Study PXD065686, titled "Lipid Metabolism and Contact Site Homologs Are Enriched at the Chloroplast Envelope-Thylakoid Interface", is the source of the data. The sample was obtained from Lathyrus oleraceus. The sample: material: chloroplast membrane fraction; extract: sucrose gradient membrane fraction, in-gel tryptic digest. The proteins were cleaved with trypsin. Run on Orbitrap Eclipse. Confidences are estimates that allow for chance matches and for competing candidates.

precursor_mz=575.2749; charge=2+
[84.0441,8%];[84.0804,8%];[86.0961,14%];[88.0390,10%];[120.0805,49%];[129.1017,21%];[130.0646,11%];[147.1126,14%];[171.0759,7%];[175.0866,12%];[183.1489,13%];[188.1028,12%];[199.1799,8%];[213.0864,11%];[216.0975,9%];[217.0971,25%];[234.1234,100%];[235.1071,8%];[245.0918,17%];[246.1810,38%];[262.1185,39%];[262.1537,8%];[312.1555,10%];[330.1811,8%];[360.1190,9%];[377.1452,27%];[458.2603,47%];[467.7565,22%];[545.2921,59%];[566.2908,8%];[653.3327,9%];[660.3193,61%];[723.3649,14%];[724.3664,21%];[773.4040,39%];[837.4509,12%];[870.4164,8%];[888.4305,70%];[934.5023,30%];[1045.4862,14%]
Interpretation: NFDLN[+0.9840]SPDVK
Assignment confidence: confident, 99%
Other candidates: none close
Calculated mass: 1148.5350 Da | Precursor mass error: +0.2 ppm | Backbone bonds with an ion: 7 of 9 | Observed mass: 1148.535 Da | Order not fixed by the main ion series: N1-F2, P7-D8
Assignments:
- K-NH3 immonium, 84.0804
- L/I immonium, 86.0961
- D immonium, 88.0390
- F immonium, 120.0805
- y1-H2O, 129.1017
- y1, 147.1126
- internal PD, 213.0864
- a2, 234.1234
- b2-NH3, 245.0918
- y2, 246.1810
- b2, 262.1185
- internal PDV, 312.1555
- b3-NH3, 360.1190
- b3, 377.1452
- y4, 458.2603
- y5, 545.2921
- y6, 660.3193
- y7, 773.4040
- y8-H2O, 870.4164
- y8, 888.4305